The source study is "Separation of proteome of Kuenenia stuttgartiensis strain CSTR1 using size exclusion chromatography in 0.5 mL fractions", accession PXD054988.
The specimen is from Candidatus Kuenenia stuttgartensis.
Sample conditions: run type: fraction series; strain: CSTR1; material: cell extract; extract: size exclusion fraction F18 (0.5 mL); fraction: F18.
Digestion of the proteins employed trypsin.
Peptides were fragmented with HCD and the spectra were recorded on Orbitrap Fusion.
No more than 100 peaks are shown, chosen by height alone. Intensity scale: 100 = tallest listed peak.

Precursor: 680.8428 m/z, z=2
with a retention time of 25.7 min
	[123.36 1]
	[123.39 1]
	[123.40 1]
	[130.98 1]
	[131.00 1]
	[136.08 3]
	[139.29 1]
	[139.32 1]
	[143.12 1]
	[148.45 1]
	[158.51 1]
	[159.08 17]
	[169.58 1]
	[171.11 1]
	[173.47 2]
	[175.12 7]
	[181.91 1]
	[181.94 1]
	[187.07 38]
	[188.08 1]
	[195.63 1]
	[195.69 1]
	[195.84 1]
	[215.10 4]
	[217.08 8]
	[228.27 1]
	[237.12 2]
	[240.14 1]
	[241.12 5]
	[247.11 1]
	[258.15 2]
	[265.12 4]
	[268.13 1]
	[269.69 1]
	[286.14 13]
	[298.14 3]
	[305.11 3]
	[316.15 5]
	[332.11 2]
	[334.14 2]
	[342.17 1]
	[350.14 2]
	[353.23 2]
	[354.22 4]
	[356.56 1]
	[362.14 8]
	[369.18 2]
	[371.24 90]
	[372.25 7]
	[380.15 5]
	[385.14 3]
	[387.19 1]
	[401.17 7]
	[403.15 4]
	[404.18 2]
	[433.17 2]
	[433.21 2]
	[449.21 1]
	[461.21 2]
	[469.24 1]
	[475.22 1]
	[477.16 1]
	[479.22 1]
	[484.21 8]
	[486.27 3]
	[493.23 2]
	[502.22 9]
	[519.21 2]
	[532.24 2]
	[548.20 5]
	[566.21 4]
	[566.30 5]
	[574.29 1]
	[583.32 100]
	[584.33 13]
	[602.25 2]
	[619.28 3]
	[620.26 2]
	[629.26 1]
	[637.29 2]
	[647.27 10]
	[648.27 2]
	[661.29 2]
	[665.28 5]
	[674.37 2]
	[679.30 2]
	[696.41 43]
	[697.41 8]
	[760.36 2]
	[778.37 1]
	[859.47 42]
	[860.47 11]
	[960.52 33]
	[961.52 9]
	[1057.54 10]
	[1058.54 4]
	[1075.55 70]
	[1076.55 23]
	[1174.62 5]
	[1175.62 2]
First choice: DAVDTYIPDPVR - 99%
Elemental formula: C60H93N15O21
Monoisotopic mass: 1359.6670 Da
Mass error: +2.9 ppm
Cleavages seen: 9 of 11
Species: Kuenenia stuttgartiensis
Precursor neutral mass: 1359.671 Da
Termini: one end was not made by the enzyme
Residues the ladder does not order: D1-A2, P10-V11
Matched peaks: 175.12 = y1 | 371.24 = y3 | 486.27 = y4 | 583.32 = y5 | 696.41 = y6 | 859.47 = y7 | 960.52 = y8 | 1075.55 = y9 | 1174.62 = y10 | 187.07 = b2 | 286.14 = b3 | 401.17 = b4 | 502.22 = b5 | 665.28 = b6 | 778.37 = b7 | 353.23 = y3-H2O | 354.22 = y3-NH3 | 469.24 = y4-NH3 | 566.30 = y5-NH3 | 1057.54 = y9-H2O | 268.13 = b3-H2O | 484.21 = b5-H2O | 647.27 = b6-H2O | 760.36 = b7-H2O | 159.08 = a2 | 258.15 = a3 | 637.29 = a6 | 143.12 = internal AV-CO | 171.11 = internal AV | 215.10 = internal VD | 217.08 = internal DT | 237.12 = internal TY-CO | 247.11 = internal TY-H2O | 265.12 = internal TY | 298.14 = internal VDT-H2O | 316.15 = internal VDT | 362.14 = internal DTY-H2O | 380.15 = internal DTY | 387.19 = internal AVDT | 479.22 = internal VDTY | 493.23 = internal DTYI | 136.08 = immonium Y | 188.08 = b2 iso1 | 372.25 = y3 iso1 | 584.33 = y5 iso1 | 648.27 = b6-H2O iso1 | 697.41 = y6 iso1 | 860.47 = y7 iso1 | 961.52 = y8 iso1 | 1058.54 = y9-H2O iso1 | 1076.55 = y9 iso1 | 1175.62 = y10 iso1